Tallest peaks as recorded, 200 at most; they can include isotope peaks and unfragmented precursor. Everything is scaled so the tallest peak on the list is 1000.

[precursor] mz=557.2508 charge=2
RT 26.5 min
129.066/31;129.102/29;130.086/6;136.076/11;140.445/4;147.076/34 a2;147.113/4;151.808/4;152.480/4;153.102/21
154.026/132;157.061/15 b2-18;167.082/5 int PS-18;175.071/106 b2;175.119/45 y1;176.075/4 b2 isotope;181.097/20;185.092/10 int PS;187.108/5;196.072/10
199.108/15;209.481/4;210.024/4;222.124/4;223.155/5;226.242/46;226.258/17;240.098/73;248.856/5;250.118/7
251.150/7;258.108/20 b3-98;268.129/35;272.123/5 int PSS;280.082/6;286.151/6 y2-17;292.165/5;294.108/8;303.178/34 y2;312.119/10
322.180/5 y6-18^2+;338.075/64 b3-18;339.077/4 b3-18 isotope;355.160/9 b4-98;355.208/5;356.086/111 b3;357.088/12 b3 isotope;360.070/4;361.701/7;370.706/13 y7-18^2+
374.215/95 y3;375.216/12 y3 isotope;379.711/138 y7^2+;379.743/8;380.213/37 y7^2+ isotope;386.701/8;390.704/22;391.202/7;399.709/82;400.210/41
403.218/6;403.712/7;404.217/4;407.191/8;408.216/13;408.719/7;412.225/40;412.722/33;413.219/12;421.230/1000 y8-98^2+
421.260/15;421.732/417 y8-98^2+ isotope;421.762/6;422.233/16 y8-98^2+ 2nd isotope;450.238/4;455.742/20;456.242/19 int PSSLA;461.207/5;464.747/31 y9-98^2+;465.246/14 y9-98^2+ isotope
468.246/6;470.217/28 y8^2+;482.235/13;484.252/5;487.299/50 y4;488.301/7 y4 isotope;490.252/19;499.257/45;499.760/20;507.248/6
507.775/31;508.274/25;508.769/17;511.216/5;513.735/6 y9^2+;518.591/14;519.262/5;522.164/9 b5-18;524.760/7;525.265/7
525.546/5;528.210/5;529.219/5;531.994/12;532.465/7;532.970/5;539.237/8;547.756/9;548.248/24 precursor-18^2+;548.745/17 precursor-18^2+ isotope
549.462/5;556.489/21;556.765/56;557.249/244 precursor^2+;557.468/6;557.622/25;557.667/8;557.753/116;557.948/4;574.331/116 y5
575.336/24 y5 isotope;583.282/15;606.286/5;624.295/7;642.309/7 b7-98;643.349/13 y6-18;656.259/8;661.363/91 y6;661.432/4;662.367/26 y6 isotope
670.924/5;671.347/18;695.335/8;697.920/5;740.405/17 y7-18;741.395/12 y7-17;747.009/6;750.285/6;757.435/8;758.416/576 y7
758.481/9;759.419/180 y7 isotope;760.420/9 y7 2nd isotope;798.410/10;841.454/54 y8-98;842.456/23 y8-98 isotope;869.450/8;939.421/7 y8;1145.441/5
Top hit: SST[+79.9663]PSSLAQR
ID confidence: 99%
Chemical formula: C41H73N14O20P; Monoisotopic mass: 1112.4863 Da; Mass error: +0.7 ppm; Matched intensity: 71%; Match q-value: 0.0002; Neutral mass: 1112.487 Da; Residues the ladder does not order: none

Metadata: Sample species: Arabidopsis thaliana. The sample: strain: Col-0; genotype: wild type; material: shoot; treatment: abscisic acid (ABA); dose: 50 µM; time: 90 min; extract: phosphopeptide enrichment (HAMMOC). Peptides were generated by digestion with trypsin. Fragmentation: HCD; instrument: Q Exactive.